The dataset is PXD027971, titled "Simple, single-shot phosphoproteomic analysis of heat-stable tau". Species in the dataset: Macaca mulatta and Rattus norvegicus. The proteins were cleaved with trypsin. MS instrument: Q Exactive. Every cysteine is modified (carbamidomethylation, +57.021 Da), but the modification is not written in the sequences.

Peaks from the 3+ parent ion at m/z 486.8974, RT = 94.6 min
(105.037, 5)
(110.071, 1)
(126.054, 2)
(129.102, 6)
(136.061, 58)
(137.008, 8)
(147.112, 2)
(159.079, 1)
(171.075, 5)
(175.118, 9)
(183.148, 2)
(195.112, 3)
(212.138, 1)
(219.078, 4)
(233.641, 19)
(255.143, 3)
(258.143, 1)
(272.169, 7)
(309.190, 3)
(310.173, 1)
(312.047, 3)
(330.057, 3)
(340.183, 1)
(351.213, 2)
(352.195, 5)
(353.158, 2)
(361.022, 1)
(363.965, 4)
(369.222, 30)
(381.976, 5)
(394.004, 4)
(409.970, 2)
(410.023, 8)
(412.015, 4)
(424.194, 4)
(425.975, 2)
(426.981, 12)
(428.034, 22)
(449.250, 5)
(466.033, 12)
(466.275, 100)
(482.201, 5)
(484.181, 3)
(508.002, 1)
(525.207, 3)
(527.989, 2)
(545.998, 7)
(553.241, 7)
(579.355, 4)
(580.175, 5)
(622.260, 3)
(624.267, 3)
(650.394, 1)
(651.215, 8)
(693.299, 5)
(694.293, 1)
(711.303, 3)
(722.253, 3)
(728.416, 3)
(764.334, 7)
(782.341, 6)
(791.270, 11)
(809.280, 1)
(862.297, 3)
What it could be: {"APS(+79.97)WEASALPPPR": "firm"}
Modifications: phosphorylation on S3; Formula: C63H96N17O21P; Monoisotopic mass: 1457.6704 Da; Error: -0.0 ppm; Explained intensity: 52%; Cleavages seen: 8 of 12; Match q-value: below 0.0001; Order not shown by the fragments: A1-E5
Fragment assignments:
* 175.118 = y1
* 195.112 = int PP
* 233.641 = y4^2
* 255.143 = y2-NH3
* 272.169 = y2
* 351.213 = y3-H2O
* 352.195 = y3-NH3
* 369.222 = y3
* 424.194 = b4-H3PO4
* 449.250 = y4-NH3
* 466.275 = y4
* 553.241 = b5-H3PO4
* 579.355 = y5
* 580.175 = int PS(+79.97)WE
* 624.267 = b6-H3PO4
* 650.394 = y6
* 651.215 = b5
* 711.303 = b7-H3PO4
* 722.253 = b6
* 782.341 = b8-H3PO4
* 791.270 = b7-H2O
* 809.280 = b7
* 862.297 = b8-H2O